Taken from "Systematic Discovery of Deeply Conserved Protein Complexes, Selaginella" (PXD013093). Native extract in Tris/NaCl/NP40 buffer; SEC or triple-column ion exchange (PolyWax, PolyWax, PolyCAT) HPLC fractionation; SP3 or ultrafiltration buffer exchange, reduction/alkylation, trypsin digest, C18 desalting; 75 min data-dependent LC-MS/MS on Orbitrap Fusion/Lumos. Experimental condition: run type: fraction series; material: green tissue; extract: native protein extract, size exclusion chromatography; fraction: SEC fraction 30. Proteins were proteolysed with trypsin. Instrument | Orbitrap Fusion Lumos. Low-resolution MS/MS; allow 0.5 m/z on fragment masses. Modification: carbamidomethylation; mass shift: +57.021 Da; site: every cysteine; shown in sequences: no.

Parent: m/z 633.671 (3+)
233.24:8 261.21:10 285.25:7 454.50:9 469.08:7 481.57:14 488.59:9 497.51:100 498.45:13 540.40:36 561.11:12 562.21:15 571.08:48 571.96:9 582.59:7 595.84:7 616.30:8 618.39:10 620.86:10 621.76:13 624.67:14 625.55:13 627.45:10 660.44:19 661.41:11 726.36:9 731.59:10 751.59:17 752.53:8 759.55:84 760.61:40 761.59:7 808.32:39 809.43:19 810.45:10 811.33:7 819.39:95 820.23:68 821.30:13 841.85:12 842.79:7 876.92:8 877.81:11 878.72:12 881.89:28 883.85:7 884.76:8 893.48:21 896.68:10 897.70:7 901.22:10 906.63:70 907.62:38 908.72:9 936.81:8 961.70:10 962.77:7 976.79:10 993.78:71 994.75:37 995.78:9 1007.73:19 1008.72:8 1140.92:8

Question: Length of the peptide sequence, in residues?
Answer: Number of residues: 16.

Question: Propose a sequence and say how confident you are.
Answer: HFIDFVFPSNLQHVAK - 0.99

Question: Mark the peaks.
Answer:
454.50 → y4
582.59 → y5
896.68 → y8
993.78 → y9
497.51 → y9++
1140.92 → y10
571.08 → y10++
751.59 → y13++
808.32 → y14++
881.89 → y15++
285.25 → b2
660.44 → b5
759.55 → b6
906.63 → b7
841.85 → b14++
488.59 → y9-H2O++
760.61 → b6 13C
897.70 → y8 13C
907.62 → b7 13C
994.75 → y9 13C

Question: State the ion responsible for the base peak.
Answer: m/z 497.51 is due to y9++, that is, the last 9 residues (PSNLQHVAK), charge 2+.

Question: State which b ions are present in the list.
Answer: b2, b5, b6, b7 and b14.